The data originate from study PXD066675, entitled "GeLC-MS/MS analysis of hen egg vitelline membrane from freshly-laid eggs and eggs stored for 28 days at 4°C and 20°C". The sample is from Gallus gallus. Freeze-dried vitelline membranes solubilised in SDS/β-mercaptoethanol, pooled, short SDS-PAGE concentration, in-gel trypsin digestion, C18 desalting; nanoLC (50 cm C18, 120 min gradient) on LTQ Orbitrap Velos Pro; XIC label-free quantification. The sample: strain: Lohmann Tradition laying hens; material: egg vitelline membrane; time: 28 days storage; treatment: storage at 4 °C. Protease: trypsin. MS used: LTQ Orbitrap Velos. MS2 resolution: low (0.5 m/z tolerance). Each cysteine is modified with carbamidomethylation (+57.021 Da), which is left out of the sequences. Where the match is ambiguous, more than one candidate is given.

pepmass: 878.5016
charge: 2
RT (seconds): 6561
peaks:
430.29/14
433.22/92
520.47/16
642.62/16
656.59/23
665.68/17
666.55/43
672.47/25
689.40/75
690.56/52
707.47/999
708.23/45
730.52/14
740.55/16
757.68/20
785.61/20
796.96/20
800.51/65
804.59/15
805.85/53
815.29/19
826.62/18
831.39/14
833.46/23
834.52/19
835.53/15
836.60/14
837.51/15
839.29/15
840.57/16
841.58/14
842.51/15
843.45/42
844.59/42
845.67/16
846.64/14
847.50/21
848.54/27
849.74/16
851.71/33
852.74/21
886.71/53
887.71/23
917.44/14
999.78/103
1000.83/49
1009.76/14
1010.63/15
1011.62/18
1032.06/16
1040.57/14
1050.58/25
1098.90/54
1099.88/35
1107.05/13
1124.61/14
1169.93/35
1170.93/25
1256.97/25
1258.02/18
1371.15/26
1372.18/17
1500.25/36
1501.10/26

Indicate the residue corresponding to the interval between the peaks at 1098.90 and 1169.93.
The difference is 71.03, which corresponds to alanine (A), residue mass 71.04.

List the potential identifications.
KQENSAVITELLAALR
Confidence in the match: firm

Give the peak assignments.
m/z 999.78: y(9)
m/z 1098.90: y(10)
m/z 886.71: y(8)
m/z 1000.83: y(9) isotope
m/z 1099.88: y(10) isotope
m/z 1169.93: y(11)
m/z 1256.97: y(12)
m/z 1170.93: y(11) isotope
m/z 656.59: y(6)
m/z 887.71: y(8) isotope
m/z 785.61: y(7)
m/z 757.68: b(7)
m/z 1258.02: y(12) isotope